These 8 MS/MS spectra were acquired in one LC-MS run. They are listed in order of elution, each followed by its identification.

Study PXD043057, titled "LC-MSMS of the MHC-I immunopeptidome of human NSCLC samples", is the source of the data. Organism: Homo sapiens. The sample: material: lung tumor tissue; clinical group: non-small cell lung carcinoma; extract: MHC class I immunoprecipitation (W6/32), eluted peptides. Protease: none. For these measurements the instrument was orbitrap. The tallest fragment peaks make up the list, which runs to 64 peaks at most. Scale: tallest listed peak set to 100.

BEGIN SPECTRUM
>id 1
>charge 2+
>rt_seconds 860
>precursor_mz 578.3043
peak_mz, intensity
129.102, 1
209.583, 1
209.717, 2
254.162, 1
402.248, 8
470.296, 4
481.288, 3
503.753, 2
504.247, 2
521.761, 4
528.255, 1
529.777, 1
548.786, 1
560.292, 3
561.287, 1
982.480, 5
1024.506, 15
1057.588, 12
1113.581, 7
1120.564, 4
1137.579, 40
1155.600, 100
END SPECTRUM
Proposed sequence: RPDNRDNRL
How sure: fairly high
Other candidates: none
Molecular formula: C45H78N20O16
Explained intensity: 61%
Backbone bonds with an ion: 3 of 8
Protein: YLP motif-containing protein 1 (YLPM1, P49750)
Organism: Homo sapiens
Fragment ions: 254.16 [b2], 402.25 [y3], 503.75 [b8-H2O 2+], 504.25 [b8-NH3 2+], 982.48 [y8-NH3], 1024.51 [b8], 1155.60 [precursor]

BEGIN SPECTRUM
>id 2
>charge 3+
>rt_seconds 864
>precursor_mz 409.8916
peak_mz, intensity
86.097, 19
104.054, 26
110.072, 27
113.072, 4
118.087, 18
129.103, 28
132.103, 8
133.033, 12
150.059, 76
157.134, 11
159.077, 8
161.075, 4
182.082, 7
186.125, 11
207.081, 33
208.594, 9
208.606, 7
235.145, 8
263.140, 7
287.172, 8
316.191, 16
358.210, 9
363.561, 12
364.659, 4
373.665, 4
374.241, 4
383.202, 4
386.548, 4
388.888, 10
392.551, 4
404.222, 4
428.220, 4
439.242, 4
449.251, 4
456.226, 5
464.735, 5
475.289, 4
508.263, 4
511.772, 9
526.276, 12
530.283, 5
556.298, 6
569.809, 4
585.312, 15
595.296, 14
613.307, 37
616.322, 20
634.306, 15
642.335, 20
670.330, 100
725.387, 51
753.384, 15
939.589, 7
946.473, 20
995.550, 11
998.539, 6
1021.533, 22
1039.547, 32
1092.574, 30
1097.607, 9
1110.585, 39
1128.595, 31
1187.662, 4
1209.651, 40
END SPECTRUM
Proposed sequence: APRYQHTGKAV
How sure: high
Other candidates: none
Molecular formula: C54H86N18O15
Explained intensity: 30%
Backbone bonds with an ion: 7 of 10
Fragment ions: 110.07 [immonium H], 118.09 [y1], 287.17 [int. TGK], 358.21 [int. TGKA], 374.24 [y4], 404.22 [precursor-NH3 3+], 456.23 [b8 2+], 475.29 [y5], 530.28 [y9 2+], 569.81 [y10-H2O 2+], 616.32 [b5], 725.39 [a6], 753.38 [b6], 1021.53 [b9-H2O], 1039.55 [b9], 1092.57 [b10-H2O], 1110.59 [b10]

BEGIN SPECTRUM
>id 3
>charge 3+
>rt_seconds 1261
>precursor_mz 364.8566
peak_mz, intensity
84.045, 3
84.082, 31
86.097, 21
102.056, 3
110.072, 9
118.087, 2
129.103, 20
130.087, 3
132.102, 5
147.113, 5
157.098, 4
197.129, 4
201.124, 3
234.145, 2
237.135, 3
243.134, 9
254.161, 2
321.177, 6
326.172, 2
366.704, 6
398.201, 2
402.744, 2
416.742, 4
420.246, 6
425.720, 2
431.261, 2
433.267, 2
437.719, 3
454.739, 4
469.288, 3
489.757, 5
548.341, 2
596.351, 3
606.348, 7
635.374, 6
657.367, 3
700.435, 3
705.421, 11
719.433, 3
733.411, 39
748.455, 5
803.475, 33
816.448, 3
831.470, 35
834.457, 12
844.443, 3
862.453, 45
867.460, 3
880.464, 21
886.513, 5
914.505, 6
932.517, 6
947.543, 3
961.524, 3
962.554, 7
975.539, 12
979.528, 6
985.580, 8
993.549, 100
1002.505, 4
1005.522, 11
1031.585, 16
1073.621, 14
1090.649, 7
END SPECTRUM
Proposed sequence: SPGSEKSVSSK
How sure: fairly high
Other candidates: none
Molecular formula: C44H77N13O19
Explained intensity: 16%
Backbone bonds with an ion: 7 of 10
Protein: Sperm acrosome-associated protein 7 (SPACA7, Q96KW9)
Organism: Homo sapiens
Fragment ions: 84.05 [immonium E-H2O], 84.08 [immonium K-NH3], 102.06 [immonium E], 129.10 [y1-H2O], 130.09 [y1-NH3], 147.11 [y1], 157.10 [a2], 234.15 [y2], 321.18 [y3], 420.25 [y4], 454.74 [y9 2+], 635.37 [y6], 1005.52 [y10]

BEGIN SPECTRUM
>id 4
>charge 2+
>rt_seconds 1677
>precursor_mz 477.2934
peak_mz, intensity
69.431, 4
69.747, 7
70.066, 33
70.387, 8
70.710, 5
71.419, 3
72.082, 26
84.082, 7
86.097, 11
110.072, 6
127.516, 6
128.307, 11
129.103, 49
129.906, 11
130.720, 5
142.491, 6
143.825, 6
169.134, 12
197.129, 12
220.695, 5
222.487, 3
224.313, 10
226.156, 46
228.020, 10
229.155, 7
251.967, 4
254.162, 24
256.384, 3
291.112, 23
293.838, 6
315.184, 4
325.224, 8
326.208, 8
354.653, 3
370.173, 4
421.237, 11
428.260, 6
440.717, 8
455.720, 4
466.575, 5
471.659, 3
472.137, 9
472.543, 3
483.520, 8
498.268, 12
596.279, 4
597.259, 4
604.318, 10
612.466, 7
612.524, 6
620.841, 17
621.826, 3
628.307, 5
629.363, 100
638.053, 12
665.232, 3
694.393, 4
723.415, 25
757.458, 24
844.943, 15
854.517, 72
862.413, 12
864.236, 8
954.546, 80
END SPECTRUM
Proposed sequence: VPKPGAGSKL
How sure: fairly high
Other candidates: none
Molecular formula: C43H76N12O12
Explained intensity: 37%
Backbone bonds with an ion: 4 of 9
Protein: Retinoic acid-induced protein 1 (RAI1, Q7Z5J4)
Organism: Homo sapiens
Fragment ions: 70.07 [immonium P], 72.08 [immonium V], 84.08 [immonium K-NH3], 86.10 [immonium L/I], 169.13 [a2], 197.13 [b2], 315.18 [y7 2+], 325.22 [b3], 370.17 [int. PGAGS], 498.27 [int. PGAGSK], 629.36 [y7], 694.39 [b8], 757.46 [y8], 854.52 [y9]

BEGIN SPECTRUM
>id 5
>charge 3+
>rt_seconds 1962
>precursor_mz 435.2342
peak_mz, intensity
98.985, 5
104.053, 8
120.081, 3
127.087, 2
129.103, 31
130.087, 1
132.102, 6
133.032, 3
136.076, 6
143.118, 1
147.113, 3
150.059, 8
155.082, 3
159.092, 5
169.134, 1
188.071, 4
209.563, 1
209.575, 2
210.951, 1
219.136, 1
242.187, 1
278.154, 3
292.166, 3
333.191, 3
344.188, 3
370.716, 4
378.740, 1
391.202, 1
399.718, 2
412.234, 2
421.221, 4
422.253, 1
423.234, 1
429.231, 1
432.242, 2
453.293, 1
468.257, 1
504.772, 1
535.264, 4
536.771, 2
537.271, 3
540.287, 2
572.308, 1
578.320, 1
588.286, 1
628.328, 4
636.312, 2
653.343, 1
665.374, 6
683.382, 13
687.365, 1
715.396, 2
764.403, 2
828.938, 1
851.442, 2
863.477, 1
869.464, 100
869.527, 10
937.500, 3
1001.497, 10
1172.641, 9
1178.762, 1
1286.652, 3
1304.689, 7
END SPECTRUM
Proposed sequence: RTYNTKVYKM
How sure: fairly high
Other candidates: none
Molecular formula: C58H94N16O16S
Explained intensity: 14%
Backbone bonds with an ion: 7 of 9
Protein: Lysyl oxidase homolog 2 (LOXL2, Q9Y4K0)
Organism: Homo sapiens
Fragment ions: 104.05 [immonium M], 136.08 [immonium Y], 150.06 [y1], 278.15 [y2], 421.22 [b3], 423.23 [b7-H2O 2+], 429.23 [precursor-H2O 3+], 432.24 [b7 2+], 504.77 [b8-H2O 2+], 535.26 [b4], 540.29 [y4], 636.31 [b5], 764.40 [b6], 863.48 [b7]

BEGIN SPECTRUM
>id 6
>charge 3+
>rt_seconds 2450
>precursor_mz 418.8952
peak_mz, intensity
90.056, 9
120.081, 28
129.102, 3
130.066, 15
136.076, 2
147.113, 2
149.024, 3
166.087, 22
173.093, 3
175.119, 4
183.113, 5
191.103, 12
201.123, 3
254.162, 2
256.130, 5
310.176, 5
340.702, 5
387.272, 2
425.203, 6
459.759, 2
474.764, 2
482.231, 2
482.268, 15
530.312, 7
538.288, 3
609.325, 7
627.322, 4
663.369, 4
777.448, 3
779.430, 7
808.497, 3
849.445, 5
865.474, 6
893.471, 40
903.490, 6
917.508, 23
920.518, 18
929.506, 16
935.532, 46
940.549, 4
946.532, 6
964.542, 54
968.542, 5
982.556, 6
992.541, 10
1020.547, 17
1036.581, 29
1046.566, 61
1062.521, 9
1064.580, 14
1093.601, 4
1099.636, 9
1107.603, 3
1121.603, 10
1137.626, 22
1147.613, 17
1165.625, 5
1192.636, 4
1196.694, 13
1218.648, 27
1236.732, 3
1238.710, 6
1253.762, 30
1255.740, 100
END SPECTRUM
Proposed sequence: APRGRAAPWTTA
How sure: fairly high
Other candidates: none
Molecular formula: C55H87N19O15
Explained intensity: 24%
Backbone bonds with an ion: 5 of 11
Protein: UPF0669 protein C6orf120 (C6orf120, Q7Z4R8)
Organism: Homo sapiens
Fragment ions: 90.06 [y1], 173.09 [y2-H2O], 191.10 [y2], 340.70 [b7 2+], 482.27 [b9 2+], 663.37 [b7-NH3], 777.45 [b8], 1036.58 [a10], 1046.57 [b10-H2O], 1064.58 [b10], 1137.63 [a11], 1147.61 [b11-H2O], 1165.63 [b11]

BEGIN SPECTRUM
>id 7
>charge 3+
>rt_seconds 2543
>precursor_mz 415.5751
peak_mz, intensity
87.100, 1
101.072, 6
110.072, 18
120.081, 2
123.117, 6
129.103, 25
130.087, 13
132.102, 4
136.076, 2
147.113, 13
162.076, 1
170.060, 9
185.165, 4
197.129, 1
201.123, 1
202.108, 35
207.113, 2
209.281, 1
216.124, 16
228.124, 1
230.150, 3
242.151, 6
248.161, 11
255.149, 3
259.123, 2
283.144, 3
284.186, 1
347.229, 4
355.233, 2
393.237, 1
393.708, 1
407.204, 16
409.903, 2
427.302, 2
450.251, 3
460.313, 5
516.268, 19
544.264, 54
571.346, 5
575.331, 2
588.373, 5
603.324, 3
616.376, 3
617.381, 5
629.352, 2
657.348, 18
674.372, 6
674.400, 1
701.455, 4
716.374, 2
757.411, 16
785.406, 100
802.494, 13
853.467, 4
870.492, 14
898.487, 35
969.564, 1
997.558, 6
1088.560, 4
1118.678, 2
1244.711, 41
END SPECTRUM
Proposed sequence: RSYHLQIVTK
How sure: high
Other candidates: none
Molecular formula: C56H93N17O15
Explained intensity: 75%
Backbone bonds with an ion: 7 of 9
Protein: Indoleamine 2,3-dioxygenase 1 (IDO1, P14902)
Organism: Homo sapiens
Fragment ions: 101.07 [immonium Q], 110.07 [immonium H], 129.10 [y1-H2O], 130.09 [y1-NH3], 136.08 [immonium Y], 147.11 [y1], 201.12 [int. VT], 230.15 [y2-H2O], 242.15 [int. LQ], 248.16 [y2], 347.23 [y3], 355.23 [int. LQI], 407.20 [b3], 409.90 [precursor-NH3 3+], 460.31 [y4], 516.27 [a4], 544.26 [b4], 571.35 [y5-NH3], 588.37 [y5], 629.35 [a5], 657.35 [b5], 701.46 [y6], 757.41 [a6], 785.41 [b6], 870.49 [a7], 898.49 [b7], 969.56 [a8], 997.56 [b8], 1244.71 [precursor]

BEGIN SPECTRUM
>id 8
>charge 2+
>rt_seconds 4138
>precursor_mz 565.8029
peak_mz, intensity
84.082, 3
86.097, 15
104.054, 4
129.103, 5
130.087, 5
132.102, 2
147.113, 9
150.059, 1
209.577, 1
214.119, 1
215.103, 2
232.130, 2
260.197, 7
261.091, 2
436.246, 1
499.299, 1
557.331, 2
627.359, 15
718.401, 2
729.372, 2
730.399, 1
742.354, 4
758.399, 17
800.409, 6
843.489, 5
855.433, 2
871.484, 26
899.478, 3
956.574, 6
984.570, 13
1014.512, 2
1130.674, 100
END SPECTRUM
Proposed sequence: RLCEGIGAVNV
How sure: fairly high
Other candidates: none
Molecular formula: C47H83N15O15S
Explained intensity: 27%
Backbone bonds with an ion: 4 of 10
Protein: Keratin, type II cuticular Hb1 (KRT81, Q14533)
Organism: Homo sapiens
Fragment ions: 86.10 [immonium L/I], 214.12 [y2-H2O], 215.10 [y2-NH3], 232.13 [y2], 729.37 [b7], 758.40 [y8], 800.41 [b8], 871.48 [a9], 899.48 [b9]